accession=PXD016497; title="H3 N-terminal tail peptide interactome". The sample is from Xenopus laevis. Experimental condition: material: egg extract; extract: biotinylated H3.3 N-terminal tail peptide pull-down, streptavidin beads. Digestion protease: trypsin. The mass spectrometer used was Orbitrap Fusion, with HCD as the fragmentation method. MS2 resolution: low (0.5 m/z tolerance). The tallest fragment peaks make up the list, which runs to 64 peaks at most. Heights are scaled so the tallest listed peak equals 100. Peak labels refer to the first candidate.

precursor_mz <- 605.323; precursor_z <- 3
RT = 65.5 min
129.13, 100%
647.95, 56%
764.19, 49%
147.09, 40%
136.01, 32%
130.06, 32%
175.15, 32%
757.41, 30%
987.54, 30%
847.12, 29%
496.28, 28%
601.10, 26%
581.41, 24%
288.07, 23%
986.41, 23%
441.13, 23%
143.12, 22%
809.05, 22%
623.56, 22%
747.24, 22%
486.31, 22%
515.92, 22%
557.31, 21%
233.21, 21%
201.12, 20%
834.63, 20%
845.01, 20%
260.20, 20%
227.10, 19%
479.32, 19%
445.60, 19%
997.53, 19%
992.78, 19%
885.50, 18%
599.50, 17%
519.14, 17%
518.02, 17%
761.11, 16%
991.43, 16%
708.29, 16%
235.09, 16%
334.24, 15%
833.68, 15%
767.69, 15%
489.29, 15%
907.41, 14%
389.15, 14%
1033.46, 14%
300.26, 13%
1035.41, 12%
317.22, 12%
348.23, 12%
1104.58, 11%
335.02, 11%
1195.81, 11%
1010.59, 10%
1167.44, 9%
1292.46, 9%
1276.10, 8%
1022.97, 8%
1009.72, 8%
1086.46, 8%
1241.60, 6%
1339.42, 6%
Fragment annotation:
| m/z | ion |
|---|---|
| 129.13 | y(1)-H2O |
| 647.95 | y(12) 2+ |
| 764.19 | y(14) 2+ |
| 147.09 | y(1) |
| 175.15 | b(2) |
| 757.41 | y(7) |
| 496.28 | y(9) 2+ |
| 288.07 | b(3) |
| 486.31 | y(4) |
| 557.31 | y(5) |
| 834.63 | b(16) 2+ |
| 260.20 | y(2) |
| 599.50 | prec-H2O 3+ |
| 991.43 | y(9) |
| 389.15 | b(4) or y(3) |
Peptide: SSITMVGFPHVTAPELK (confident, 99%)
PTMs: none
Elemental formula: C82H132N20O24S
Backbone bonds with an ion: 9 of 16
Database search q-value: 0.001
Observed mass: 1812.947 Da